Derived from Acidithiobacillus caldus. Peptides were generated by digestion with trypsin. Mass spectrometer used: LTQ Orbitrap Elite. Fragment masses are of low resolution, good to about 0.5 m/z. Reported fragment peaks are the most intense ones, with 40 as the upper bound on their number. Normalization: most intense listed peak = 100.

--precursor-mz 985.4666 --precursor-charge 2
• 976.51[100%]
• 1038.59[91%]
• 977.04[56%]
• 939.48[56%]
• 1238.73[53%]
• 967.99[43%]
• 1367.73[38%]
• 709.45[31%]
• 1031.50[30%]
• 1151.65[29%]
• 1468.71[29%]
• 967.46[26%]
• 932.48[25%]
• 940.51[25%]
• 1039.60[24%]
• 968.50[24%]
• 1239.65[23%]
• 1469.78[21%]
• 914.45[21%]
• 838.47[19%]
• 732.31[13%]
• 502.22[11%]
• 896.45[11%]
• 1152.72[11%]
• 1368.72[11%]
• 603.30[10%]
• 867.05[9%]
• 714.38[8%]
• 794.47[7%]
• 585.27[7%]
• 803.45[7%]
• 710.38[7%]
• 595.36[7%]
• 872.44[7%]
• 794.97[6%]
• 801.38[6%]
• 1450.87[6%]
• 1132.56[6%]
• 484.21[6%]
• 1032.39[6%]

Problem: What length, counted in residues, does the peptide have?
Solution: A total of 18 residues.

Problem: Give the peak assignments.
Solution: 595.36 (y5), 709.45 (y6 +N), 838.47 (y7 +E), 939.48 (y8 +T), 1038.59 (y9 +V), 1151.65 (y10 +I), 1238.73 (y11 +S), 1367.73 (y12 +E), 1468.71 (y13 +T), 502.22 (b5), 603.30 (b6 +T), 732.31 (b7 +E), 932.48 (b9 +SI), 1031.50 (b10 +V), 1132.56 (b11 +T), 1450.87 (y13-H2O), 794.47 (y14-H2O 2+), 484.21 (b5-H2O), 585.27 (b6-H2O), 714.38 (b7-H2O), 801.38 (b8-H2O), 914.45 (b9-H2O), 976.51 (parent-H2O 2+), 710.38 (y6 M+1), 940.51 (y8 M+1), 1032.39 (b10 M+1), 1039.60 (y9 M+1), 1152.72 (y10 M+1), 1239.65 (y11 M+1), 1368.72 (y12 M+1), 1469.78 (y13 M+1)

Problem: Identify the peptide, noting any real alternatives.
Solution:
* YGSGHTESIVTENFTTAR | secure, 99%

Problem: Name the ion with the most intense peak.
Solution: The peak at m/z 976.51 is parent-H2O 2+: the whole peptide after loss of water.

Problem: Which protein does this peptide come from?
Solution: Gamma-glutamyl phosphate reductase (proA, A0A1E7YMQ7), residues 339 to 356 (shared; other genes: 1).

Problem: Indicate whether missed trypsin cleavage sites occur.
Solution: None.